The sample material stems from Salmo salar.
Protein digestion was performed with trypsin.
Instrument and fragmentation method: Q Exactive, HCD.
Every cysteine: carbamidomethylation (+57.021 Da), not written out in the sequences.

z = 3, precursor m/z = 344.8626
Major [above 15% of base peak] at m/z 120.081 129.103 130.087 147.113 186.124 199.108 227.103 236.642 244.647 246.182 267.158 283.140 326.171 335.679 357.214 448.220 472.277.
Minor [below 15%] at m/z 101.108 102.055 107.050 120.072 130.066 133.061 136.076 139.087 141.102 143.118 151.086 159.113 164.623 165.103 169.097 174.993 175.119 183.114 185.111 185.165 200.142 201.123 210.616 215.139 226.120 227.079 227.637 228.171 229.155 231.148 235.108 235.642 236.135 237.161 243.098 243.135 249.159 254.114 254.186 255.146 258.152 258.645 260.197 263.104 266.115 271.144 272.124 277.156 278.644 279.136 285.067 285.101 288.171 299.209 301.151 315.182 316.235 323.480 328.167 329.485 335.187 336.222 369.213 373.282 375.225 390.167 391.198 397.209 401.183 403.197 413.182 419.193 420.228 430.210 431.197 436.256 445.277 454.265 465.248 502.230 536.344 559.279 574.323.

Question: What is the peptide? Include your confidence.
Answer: GKDFIPEVK
Posterior probability: 0.99

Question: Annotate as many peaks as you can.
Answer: 472.277 = y4, 246.182 = y2, 129.103 = y1-H2O, 147.113 = y1, 236.642 = y4(2+), 448.220 = b4, 120.081 = immonium F, 326.171 = PEV internal, 186.124 = b2, 130.087 = y1-NH3, 357.214 = y3-H2O, 283.140 = b3-H2O, 301.151 = b3, 420.228 = a4, 228.171 = y2-H2O, 430.210 = b4-H2O, 375.225 = y3, 169.097 = b2-NH3, 431.197 = b4-NH3, 391.198 = KDF internal, 227.637 = y4-H2O(2+), 102.055 = immonium E, 229.155 = y2-NH3, 101.108 = immonium K, 454.265 = y4-H2O

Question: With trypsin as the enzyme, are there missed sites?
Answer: missed=1; after K2.

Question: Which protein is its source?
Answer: Prothrombin (LOC106587117, A0A1S3PSI5), residues 250 to 258.

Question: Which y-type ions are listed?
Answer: y1, y2, y3 and y4.

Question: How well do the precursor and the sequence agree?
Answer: The mass error is +0.8 ppm, as the calculated m/z is 344.8623.